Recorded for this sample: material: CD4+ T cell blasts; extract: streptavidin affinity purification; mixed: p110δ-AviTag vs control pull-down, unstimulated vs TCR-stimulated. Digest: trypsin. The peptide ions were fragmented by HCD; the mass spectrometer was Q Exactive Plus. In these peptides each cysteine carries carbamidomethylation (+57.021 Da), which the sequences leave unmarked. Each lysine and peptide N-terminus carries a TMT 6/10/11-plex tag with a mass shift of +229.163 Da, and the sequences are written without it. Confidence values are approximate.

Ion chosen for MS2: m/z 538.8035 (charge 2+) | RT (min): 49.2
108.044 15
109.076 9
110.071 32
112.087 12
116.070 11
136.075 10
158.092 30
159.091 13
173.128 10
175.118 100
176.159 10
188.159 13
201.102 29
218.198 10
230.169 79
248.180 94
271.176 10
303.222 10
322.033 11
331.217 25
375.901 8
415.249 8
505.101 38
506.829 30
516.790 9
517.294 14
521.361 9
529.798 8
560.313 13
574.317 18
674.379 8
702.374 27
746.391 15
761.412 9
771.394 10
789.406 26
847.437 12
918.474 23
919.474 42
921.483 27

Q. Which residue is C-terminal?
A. Arginine (R).

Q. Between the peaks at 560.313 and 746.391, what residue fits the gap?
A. The gap amounts to 186.078; the matching residue is tryptophan (W) at residue mass 186.079.

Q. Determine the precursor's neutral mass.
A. Neutral mass = 2 × (m/z − 1.00728) = 1075.592 Da.

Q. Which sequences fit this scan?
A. TWGQSLR [99%]

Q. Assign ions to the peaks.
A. 112.087: immonium R-NH3, 158.092: y1-NH3, 159.091: immonium W, 175.118: y1, 230.169: intact tag, 271.176: y2-NH3, 303.222: a1, 331.217: b1, 517.294: b2, 529.798: parent-H2O²⁺, 560.313: y5, 574.317: b3, 674.379: a4, 702.374: b4, 746.391: y6, 761.412: a5, 771.394: b5-H2O, 789.406: b5